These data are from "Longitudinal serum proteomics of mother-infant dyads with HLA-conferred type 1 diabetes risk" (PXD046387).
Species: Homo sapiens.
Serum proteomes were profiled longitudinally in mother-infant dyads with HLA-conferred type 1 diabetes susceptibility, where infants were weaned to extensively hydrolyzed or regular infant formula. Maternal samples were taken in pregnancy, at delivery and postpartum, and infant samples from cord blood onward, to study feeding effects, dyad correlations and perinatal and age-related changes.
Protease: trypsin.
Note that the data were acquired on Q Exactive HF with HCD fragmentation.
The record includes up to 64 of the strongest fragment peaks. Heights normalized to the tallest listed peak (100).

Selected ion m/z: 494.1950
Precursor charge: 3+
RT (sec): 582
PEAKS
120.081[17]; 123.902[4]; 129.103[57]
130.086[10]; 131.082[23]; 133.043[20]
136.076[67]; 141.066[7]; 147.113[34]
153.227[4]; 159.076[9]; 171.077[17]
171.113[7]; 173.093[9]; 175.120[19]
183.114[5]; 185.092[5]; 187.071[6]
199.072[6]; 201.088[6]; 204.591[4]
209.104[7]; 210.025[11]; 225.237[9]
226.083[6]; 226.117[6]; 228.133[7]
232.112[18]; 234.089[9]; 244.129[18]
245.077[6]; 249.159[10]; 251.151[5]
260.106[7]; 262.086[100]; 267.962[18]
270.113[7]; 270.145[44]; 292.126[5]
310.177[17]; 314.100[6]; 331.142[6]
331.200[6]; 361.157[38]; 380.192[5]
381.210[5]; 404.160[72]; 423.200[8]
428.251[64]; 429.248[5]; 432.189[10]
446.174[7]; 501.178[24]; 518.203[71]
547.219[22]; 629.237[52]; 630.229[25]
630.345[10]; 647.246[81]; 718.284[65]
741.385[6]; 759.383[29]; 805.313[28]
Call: TC[Carbamidomethyl]VADESAENC[Carbamidomethyl]D[Dehydrated]K
Certainty: very likely, 90%
Chemical formula: C56H89N17O26S2 | Calculated monoisotopic mass: 1479.5606 Da | Mass error: +1.7 ppm | Intensity explained: 64% | Bonds covered: 11 of 12 | Source protein: Albumin (ALB, P02768) | Protein positions: 76-88 | Measured neutral mass: 1479.563 Da
Assigned peaks: 129.10 y1-H2O; 130.09 y1-NH3; 131.08 internal-SA-CO; 133.04 immonium C(cam); 141.07 internal-SA-H2O; 147.11 y1; 159.08 internal-SA; 171.11 internal-VA; 173.09 internal-AE-CO; 187.07 internal-AD; 201.09 internal-AE; 226.12 y2-H2O; 232.11 internal-C[Carbamidomethyl]V-CO; 234.09 a2; 244.13 y2; 245.08 internal-DE; 260.11 internal-C[Carbamidomethyl]V; 262.09 b2; 331.14 internal-C[Carbamidomethyl]VA; 361.16 b3; 404.16 y3; 432.19 b4; 446.17 internal-C[Carbamidomethyl]VAD; 501.18 y4-NH3; 518.20 y4; 547.22 b5; 629.24 y5-H2O; 647.25 y5; 718.28 y6; 805.31 y7